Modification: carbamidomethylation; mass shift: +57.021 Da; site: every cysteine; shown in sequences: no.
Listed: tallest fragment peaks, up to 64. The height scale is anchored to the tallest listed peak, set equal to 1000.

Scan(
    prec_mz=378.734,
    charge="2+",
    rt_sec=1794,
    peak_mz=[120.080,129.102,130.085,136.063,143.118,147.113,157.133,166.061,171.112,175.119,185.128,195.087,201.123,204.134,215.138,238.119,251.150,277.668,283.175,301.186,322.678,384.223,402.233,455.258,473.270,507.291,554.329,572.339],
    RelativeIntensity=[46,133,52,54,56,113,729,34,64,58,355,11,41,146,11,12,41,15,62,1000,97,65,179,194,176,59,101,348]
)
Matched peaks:
y3 301.186
a2 157.133
b2 185.128
y6 572.339
y5-H2O 455.258
y4 402.233
y5 473.270
y2 204.134
y1-H2O 129.102
y1 147.113
y6-H2O 554.329
y4-H2O 384.223
internal VA 171.112
y3-H2O 283.175
internal VA-CO 143.118
y1-NH3 130.085
y6-H2O++ 277.668
Interpretation: ALVATPGK [high]
Chemical formula: C34H61N9O10
Monoisotopic mass: 755.4541 Da
Share of listed intensity explained: 89%
Source protein: Nucleolin (NCL, P19338)
Residues: 117-124
Precursor neutral mass: 755.453 Da
Residues whose order the peaks leave open: A1-L2

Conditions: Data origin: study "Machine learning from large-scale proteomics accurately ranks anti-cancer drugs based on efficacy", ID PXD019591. Organism(s): Homo sapiens. The sample: material: cancer cell line. Proteins were digested with trypsin. Source instrument: Q Exactive Plus.